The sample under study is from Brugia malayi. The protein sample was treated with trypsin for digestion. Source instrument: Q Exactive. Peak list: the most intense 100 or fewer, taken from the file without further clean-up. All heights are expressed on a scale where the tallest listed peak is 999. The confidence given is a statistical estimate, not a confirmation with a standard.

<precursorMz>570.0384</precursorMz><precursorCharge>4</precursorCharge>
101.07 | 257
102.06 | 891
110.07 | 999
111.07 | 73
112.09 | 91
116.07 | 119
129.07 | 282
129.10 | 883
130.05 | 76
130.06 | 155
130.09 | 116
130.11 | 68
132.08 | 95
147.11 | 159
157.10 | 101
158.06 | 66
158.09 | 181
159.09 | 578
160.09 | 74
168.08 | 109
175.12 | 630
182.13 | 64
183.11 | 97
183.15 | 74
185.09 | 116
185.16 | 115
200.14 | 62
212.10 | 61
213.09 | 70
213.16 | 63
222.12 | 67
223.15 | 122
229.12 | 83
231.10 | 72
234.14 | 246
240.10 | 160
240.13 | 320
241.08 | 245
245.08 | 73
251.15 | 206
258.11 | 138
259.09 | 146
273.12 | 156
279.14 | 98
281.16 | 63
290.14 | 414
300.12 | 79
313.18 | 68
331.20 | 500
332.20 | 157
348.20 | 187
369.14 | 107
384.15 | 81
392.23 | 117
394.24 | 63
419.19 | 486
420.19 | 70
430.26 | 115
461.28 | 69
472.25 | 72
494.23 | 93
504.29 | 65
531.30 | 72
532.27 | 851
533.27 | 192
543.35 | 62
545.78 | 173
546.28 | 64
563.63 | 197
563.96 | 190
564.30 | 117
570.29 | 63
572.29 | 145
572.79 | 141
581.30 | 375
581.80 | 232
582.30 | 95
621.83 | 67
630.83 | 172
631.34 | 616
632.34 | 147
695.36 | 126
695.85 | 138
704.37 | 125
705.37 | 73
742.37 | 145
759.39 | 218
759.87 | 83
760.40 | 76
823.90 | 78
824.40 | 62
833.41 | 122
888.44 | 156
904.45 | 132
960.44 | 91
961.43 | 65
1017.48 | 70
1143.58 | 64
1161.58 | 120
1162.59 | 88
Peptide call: EKPIHLAGDEAVEEQVIEDR, probability 0.98
Modified residues: none | Elemental formula: C97H157N27O36 | Theoretical neutral mass: 2276.1285 Da | Precursor mass error: -1.7 ppm | Share of listed intensity explained: 64% | Bond coverage: 10 of 19 | From protein: Bm5950, isoform a (Bm5950, A0A0J9XPZ5) | Position in protein: 117-136 | Observed mass: 2276.124 Da
Peak assignments: y1 at 175.12, y2 at 290.14, y3 at 419.19, y4 at 532.27, y5 at 631.34, y6 at 759.39, y7 at 888.44, y8 at 1017.48, b10^2+ at 545.78, b11 at 1161.58, b11^2+ at 581.30, b12^2+ at 630.83, b13^2+ at 695.36, b14^2+ at 759.87, b15^2+ at 823.90, y1-17 at 158.09, y2-17 at 273.12, y6-17 at 742.37, b2-18 at 240.13, b9-18^2+ at 472.25, b11-18 at 1143.58, b11-18^2+ at 572.29, b12-18^2+ at 621.83, a1 at 102.06, int AG at 129.07, int VI-28 at 185.16, int VI at 213.16, int IH-28 at 223.15, int VE at 229.12, int EE-28 at 231.10, int EQ-18 at 240.10, int EE-18 at 241.08, int DE at 245.08, int IH at 251.15, int EQ at 258.11, int EE at 259.09, int PIH at 348.20, int PIHL at 461.28, imm(Q) at 101.07, imm(H) at 110.07, imm(R-17) at 112.09, imm(H) isotope at 111.07, y3 isotope at 420.19, y4 isotope at 533.27, b10^2+ isotope at 546.28, b11-18^2+ isotope at 572.79, b11^2+ isotope at 581.80, b11^2+ 2nd isotope at 582.30, y5 isotope at 632.34, b13^2+ isotope at 695.85, y6 isotope at 760.40, b15^2+ isotope at 824.40, b11 isotope at 1162.59